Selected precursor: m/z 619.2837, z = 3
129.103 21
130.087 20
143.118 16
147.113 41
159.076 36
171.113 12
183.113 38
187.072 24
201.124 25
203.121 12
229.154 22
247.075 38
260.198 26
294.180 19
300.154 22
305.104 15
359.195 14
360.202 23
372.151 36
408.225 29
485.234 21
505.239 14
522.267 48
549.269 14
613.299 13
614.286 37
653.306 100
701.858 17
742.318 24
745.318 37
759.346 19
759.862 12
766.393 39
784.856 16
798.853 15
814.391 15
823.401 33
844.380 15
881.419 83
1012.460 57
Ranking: {"DAQGIEMVMDIMNNFK": 0.99}
Formula: C78H126N20O26S3; Theoretical neutral mass: 1854.8314 Da; Mass error: -1.2 ppm; Explained intensity: 65%; Cleavages seen: 12 of 15; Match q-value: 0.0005; Source protein: Armadillo repeat-containing protein 6 (PSYICH_LOCUS8215, A0A9P0CWU3); Location: 279-294; Residues whose order the peaks leave open: D1-A2, Q3-G4, E6-M7
Peak annotations: y(1)-H2O = 129.103, y(1)-NH3 = 130.087, int(GI-CO) = 143.118, y(1) = 147.113, a(2) = 159.076, int(GI) = 171.113, b(2) = 187.072, int(MD) = 247.075, y(2) = 294.180, int(GIE) = 300.154, b(4) = 372.151, y(3) = 408.225, b(5) = 485.234, y(4)-NH3 = 505.239, y(4) = 522.267, y(5) = 653.306, b(7) = 745.318, y(6) = 766.393, b(8) = 844.380, y(7) = 881.419, y(8) = 1012.460

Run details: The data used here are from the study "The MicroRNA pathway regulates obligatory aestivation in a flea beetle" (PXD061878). The sample material stems from Psylliodes chrysocephalus. Peptides were generated by digestion with trypsin. Data were collected with HCD fragmentation on Q Exactive.